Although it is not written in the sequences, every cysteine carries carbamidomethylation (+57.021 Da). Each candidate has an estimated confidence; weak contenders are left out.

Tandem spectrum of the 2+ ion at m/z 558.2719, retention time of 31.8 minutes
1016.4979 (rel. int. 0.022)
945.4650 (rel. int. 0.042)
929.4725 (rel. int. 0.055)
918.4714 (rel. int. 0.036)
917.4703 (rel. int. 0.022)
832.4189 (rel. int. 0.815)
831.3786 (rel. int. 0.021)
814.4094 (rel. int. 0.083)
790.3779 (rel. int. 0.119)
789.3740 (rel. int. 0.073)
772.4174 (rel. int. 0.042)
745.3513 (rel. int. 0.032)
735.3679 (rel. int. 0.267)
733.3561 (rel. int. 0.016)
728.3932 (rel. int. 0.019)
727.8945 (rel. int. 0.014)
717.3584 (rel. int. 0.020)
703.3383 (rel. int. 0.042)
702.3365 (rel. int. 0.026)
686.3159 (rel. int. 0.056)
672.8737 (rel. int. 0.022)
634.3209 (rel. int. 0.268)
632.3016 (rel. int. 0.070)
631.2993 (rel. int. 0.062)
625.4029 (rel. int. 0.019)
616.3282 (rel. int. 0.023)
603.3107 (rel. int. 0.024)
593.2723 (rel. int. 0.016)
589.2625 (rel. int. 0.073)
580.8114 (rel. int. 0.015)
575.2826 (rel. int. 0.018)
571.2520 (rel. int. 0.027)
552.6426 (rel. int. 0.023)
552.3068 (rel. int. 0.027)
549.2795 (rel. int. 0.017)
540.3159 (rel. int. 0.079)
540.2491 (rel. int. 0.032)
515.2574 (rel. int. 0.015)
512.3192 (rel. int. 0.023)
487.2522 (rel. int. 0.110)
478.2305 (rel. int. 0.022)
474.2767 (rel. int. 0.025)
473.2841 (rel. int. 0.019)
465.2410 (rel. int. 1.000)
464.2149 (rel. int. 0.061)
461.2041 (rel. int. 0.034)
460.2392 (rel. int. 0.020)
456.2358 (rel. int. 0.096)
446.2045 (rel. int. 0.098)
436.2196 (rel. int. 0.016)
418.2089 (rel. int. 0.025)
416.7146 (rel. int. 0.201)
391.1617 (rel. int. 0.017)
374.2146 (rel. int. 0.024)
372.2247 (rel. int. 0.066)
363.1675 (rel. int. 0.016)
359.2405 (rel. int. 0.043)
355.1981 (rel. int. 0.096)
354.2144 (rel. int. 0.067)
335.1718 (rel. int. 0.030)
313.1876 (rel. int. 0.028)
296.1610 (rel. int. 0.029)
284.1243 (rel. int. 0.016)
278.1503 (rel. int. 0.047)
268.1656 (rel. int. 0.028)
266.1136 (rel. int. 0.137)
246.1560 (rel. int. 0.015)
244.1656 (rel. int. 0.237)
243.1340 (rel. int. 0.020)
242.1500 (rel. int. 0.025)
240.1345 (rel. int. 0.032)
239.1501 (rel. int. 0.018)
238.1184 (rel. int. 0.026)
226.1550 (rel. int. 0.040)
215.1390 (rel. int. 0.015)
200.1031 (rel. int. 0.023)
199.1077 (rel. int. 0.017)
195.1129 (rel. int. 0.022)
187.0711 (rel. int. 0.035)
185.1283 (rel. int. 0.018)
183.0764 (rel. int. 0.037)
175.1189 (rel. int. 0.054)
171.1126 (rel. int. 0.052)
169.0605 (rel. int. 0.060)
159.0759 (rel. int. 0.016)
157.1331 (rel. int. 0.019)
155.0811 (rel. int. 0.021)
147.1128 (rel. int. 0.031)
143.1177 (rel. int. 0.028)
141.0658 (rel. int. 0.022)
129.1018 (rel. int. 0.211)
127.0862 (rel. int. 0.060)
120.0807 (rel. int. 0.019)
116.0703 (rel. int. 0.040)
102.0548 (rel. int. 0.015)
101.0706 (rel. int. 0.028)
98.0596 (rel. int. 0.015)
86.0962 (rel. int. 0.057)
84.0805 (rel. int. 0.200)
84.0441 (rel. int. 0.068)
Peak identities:
147.1128 y1 +K
244.1656 y2 +P
372.2247 y3 +Q
487.2522 y4 +D
634.3209 y5 +F
735.3679 y6 +T
832.4189 y7 +P
416.7146 y7++
929.4725 y8 +P
465.2410 y8++
187.0711 b2 +EG
284.1243 b3 +P
129.1018 y1-H2O
226.1550 y2-H2O
354.2144 y3-H2O
355.1981 y3-NH3
717.3584 y6-H2O
814.4094 y7-H2O
456.2358 y8-H2O++
169.0605 b2-H2O
266.1136 b3-H2O
363.1675 b4-H2O
464.2149 b5-H2O
102.0548 a1
159.0759 a2
127.0862 int GP-CO
155.0811 int GP
171.1126 int PT-CO
195.1129 int PP
199.1077 int PT
278.1503 int PPT-H2O
296.1610 int PPT
391.1617 int FDQ
461.2041 int PTFD
589.2625 int PTFDQ
686.3159 int PPTFDQ
84.0441 immonium E-H2O
84.0805 immonium K-NH3
101.0706 immonium Q
120.0807 immonium F
Interpretation: EGPPTFDQPK - secure
Mods: none
Elemental formula: C50H74N12O17
Precursor mass error: -0.2 ppm
Share of listed intensity explained: 72%
Species: Pisum sativum
Order taken from the database: E1-G2
Apparently also in the isolation window: KAQLALQKGEEDLAR, 3+, precursor 557.31. Ions: y1 175.1189, y2 246.1560, y3 359.2405, b5 512.3192, y5 603.3107, b6 625.4029, y7 789.3740, y8 917.4703

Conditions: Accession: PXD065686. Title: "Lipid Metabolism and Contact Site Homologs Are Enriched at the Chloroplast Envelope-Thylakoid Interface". Source organism: Lathyrus oleraceus. Experimental condition: material: chloroplast membrane fraction; extract: sucrose gradient membrane fraction, in-gel tryptic digest. Enzyme used for proteolysis: trypsin. What were the spectra measured on? Orbitrap Eclipse.